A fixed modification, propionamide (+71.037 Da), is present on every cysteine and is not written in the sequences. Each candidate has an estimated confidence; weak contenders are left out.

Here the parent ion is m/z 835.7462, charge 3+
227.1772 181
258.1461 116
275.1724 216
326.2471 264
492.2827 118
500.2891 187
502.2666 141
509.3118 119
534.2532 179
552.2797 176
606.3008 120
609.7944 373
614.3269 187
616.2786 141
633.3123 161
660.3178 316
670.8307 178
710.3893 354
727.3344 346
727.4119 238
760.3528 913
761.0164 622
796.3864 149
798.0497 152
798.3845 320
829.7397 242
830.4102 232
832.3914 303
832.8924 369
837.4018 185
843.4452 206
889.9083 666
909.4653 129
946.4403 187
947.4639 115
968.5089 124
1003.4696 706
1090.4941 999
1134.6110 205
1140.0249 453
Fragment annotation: y2 (275.1724), y5 (534.2532), y6 (633.3123), y7 (796.3864), y8 (909.4653), y10²⁺ (552.2797), y11²⁺ (609.7944), y12²⁺ (660.3178), y15²⁺ (832.3914), y16²⁺ (889.9083), y17²⁺ (946.4403), y18²⁺ (1003.4696), y19²⁺ (1090.4941), y19³⁺ (727.3344), y20²⁺ (1140.0249), y20³⁺ (760.3528), y21³⁺ (798.0497), b2 (227.1772), b3 (326.2471), b4 (500.2891), b5 (614.3269), b6 (727.4119), y2-NH3 (258.1461), b6-NH3 (710.3893), precursor-H2O³⁺ (829.7397), y21³⁺ M+1 (798.3845), y15²⁺ M+1 (832.8924)
Proposed sequence: LLVCNIDGCLTN(deam)GHIYVSGDQK, probability 0.98
Chemical formula: C107H173N29O36S2
Backbone bonds with an ion: 15 of 21
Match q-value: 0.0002
Protein match: N-acylneuraminate cytidylyltransferase (CMAS, Q8NFW8)
Location: 277-298
Organism: Homo sapiens
Precursor neutral mass: 2504.217 Da

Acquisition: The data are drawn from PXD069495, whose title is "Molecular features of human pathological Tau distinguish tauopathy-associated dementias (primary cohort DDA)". Organism: Homo sapiens. Experimental condition: material: cerebral cortex; clinical group: chronic traumatic encephalopathy; extract: sarkosyl-insoluble fraction. Protein digestion was performed with trypsin. Measurements were performed with timsTOF Pro as the instrument.